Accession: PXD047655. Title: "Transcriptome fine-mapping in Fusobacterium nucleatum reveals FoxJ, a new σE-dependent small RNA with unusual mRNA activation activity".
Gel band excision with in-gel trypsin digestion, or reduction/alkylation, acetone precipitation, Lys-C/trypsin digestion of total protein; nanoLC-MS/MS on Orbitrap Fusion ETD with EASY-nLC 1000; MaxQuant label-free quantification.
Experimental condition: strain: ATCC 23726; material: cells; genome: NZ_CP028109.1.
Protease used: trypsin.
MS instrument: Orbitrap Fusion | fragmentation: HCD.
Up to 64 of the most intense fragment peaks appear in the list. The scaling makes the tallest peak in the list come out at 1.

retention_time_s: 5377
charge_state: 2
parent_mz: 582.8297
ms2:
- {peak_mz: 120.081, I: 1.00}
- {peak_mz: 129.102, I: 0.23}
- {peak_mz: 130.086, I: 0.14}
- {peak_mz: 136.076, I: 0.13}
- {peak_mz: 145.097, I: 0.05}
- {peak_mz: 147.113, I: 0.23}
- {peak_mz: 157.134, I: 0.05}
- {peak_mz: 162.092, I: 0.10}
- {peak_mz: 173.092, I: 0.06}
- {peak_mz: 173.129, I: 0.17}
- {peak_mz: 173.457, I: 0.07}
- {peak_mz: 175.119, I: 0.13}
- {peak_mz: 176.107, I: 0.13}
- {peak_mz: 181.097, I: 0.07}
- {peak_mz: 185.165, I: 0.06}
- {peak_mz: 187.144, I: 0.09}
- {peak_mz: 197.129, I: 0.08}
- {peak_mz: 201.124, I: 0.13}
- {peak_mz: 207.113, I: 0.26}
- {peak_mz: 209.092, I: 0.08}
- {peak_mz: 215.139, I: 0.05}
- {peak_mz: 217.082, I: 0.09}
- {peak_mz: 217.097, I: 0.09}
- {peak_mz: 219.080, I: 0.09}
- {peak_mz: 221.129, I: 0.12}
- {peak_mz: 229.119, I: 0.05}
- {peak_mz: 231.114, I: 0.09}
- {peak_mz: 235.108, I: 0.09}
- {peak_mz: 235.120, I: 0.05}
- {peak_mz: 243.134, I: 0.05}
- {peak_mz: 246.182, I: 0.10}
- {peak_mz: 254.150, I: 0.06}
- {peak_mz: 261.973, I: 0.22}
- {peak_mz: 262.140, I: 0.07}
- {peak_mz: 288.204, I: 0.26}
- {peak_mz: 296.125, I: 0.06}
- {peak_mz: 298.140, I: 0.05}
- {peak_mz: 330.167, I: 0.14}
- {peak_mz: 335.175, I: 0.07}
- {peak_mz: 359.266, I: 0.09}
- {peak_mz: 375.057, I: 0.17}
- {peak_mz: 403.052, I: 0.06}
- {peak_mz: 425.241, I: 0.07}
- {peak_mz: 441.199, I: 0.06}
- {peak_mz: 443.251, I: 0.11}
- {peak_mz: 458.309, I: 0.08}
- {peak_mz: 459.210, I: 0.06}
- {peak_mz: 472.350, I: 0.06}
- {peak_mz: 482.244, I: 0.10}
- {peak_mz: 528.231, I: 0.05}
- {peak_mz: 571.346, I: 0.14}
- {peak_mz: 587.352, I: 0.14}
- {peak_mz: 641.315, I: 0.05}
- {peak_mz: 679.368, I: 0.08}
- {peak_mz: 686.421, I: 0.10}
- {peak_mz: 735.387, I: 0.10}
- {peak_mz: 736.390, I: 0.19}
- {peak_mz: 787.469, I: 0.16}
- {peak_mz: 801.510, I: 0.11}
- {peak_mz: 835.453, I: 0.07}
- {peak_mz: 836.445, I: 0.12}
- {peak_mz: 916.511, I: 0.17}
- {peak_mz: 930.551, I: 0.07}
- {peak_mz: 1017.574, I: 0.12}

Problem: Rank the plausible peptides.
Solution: FSESELLIVK 0.99

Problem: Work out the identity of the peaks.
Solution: immonium F (120.081); a2 (207.113); y1 (147.113); y1-H2O (129.102); y1-NH3 (130.086); int SEL (330.167); y7 (801.510); int SELL (443.251); y2 (246.182); b2-H2O (217.097); y3 (359.266); b2 (235.108); y8 (930.551); y4 (472.350); int ESEL (459.210)

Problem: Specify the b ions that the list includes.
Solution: b2.

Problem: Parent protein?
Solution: Precorrin-8X methylmutase (cbiC, D5RA12), residues 29 to 38.

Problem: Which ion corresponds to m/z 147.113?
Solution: mz=147.113; ion=y1; description=the last residue (K), charge 1+

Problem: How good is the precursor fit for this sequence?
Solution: Error in ppm: +0.9 (calculated m/z 582.8292).